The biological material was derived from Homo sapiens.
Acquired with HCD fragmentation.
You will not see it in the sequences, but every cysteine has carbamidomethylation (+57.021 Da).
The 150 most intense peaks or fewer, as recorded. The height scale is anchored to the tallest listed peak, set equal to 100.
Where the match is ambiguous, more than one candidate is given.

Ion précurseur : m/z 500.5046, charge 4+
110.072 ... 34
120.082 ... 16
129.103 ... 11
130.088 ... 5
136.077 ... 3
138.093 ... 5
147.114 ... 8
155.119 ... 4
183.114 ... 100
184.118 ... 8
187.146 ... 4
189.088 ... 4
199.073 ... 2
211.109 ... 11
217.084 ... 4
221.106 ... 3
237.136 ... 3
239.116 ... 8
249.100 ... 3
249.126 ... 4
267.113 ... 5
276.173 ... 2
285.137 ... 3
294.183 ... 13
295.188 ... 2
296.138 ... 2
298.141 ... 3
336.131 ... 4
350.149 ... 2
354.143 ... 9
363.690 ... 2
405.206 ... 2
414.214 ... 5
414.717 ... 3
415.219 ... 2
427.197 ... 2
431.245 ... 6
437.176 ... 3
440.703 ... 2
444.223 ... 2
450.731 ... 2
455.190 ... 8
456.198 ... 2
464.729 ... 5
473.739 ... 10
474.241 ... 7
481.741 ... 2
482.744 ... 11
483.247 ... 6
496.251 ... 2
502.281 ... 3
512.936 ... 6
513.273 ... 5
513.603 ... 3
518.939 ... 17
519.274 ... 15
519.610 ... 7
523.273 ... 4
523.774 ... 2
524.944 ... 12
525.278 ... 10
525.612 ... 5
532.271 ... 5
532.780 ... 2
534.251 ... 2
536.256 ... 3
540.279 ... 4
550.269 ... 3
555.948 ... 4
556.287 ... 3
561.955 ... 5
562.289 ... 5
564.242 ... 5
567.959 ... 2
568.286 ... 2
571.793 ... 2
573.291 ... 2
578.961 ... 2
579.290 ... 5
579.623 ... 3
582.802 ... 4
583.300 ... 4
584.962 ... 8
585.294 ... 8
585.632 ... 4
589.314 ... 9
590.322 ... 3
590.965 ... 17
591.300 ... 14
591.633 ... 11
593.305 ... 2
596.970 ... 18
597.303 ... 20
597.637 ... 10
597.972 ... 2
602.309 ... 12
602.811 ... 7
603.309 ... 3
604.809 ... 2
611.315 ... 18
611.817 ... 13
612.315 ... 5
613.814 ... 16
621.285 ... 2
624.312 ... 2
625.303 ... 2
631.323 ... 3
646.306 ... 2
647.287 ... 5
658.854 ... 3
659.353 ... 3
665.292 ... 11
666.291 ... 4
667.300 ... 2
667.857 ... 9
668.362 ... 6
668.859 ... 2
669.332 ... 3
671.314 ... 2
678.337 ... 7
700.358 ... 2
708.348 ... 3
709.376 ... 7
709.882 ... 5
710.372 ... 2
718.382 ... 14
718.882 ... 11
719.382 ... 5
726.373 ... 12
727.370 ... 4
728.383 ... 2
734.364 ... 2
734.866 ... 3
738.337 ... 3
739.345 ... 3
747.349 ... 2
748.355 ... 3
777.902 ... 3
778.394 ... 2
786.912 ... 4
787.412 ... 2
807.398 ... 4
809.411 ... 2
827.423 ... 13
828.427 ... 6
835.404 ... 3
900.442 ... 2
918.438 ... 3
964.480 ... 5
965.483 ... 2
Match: [Gln->pyro-Glu]-QVSEHTLGTVHTHSAHFK (prob. 0.99)
Matched intensity: 69%; Protein match: Amine oxidase [copper-containing] 3 (AOC3, Q16853); Residues: 510-527; Protein's organism: Homo sapiens
Annotated peaks:
y1: 147.114
y2: 294.183
y3: 431.245
y4: 502.281
y5: 589.314
y6: 726.373
y6++: 363.690
y7: 827.423
y7++: 414.214
y8: 964.480
y8++: 482.744
y10++: 582.802
y11++: 611.315
y12++: 667.857
y13++: 718.382
y14++: 786.912
y14+++: 524.944
y15+++: 567.959
y16+++: 596.970
b2: 211.109
b3: 298.141
b5: 564.242
b6: 665.292
b8: 835.404
y1-H2O: 129.103
y1-NH3: 130.088
y2-H2O: 276.173
y7-H2O: 809.411
y7-H2O++: 405.206
y8-H2O++: 473.739
y9-H2O++: 523.273
y11-H2O++: 602.309
y12-H2O++: 658.854
y13-H2O++: 709.376
y14-H2O++: 777.902
y14-NH3++: 778.394
b6-H2O: 647.287
b9-H2O: 918.438
a2: 183.114
precursor-NH3++++: 496.251
int. SE-CO: 189.088
int. SE-H2O: 199.073
int. SE: 217.084
int. HT-H2O: 221.106
int. VH: 237.136
int. HT: 239.116
int. EH-H2O: 249.100
int. EH: 267.113
int. HF: 285.137
int. HSA: 296.138
int. SEH-H2O: 336.131
int. SEH: 354.143
int. SEHT: 455.190
Imm-H: 110.072
Imm-F: 120.082
a2 iso1: 184.118
y2 iso1: 295.188
y7++ iso1: 414.717
y7++ iso2: 415.219
y8-H2O++ iso1: 474.241
y8++ iso1: 483.247
y9-H2O++ iso1: 523.774
y14+++ iso1: 525.278
y14+++ iso2: 525.612
y10++ iso1: 583.300
y5 iso1: 590.322
y16+++ iso1: 597.303
y16+++ iso2: 597.637
y16+++ iso3: 597.972
y11-H2O++ iso1: 602.811
y11-H2O++ iso2: 603.309
y11++ iso1: 611.817
y11++ iso2: 612.315
y12-H2O++ iso1: 659.353
b6 iso1: 666.291
b6 iso2: 667.300
y12++ iso1: 668.362
y12++ iso2: 668.859
y13-H2O++ iso1: 709.882
y13++ iso1: 718.882
y13++ iso2: 719.382
y6 iso1: 727.370
y14++ iso1: 787.412
y7 iso1: 828.427
y8 iso1: 965.483